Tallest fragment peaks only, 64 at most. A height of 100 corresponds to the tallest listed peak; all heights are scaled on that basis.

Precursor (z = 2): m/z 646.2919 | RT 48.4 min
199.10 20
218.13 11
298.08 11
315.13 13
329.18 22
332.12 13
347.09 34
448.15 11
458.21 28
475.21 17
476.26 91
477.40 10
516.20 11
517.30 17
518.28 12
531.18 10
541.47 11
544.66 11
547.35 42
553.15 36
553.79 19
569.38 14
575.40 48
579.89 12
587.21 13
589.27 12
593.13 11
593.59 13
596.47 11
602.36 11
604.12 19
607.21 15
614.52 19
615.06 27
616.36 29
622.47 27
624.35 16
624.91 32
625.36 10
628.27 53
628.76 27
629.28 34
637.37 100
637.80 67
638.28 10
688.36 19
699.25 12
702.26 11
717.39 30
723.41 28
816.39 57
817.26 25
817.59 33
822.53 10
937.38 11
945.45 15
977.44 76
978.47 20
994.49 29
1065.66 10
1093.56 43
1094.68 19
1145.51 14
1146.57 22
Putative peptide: DAQC[Carbamidomethyl]EIVEEAK
ID confidence: confident
Modifications: carbamidomethylation on C4
Calculated mass: 1290.5762 Da
Share of listed intensity explained: 44%
Bonds covered: 9 of 10
Protein match: NADPH-dependent FMN reductase-like domain-containing protein (AB1Y20_005641, A0AB34J3X6)
Organism: Prymnesium parvum
Observed mass: 1290.569 Da
Matched peaks: {"637.37": "prec-18^2", "476.26": "y4", "977.44": "y8", "816.39": "b7", "575.40": "y5", "553.15": "y9^2", "347.09": "y3", "717.39": "b6", "458.21": "b4-17 or y4-18", "329.18": "y3-18", "978.47": "y8+i", "604.12": "b5", "688.36": "y6", "475.21": "b4", "945.45": "b8", "1145.51": "b10", "315.13": "b3", "587.21": "b5-17", "699.25": "b6-18", "298.08": "b3-17", "218.13": "y2", "477.40": "y4+i"}

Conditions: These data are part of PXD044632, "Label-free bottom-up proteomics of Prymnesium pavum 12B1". Origin (species): Prymnesium parvum. The sample: strain: 12B1; material: lyophilized cell pellet; extract: tryptic peptides (urea/SDS lysate). Peptides were generated by digestion with trypsin. These are CID spectra acquired on Orbitrap Fusion. Fragment tolerance: 0.5 m/z.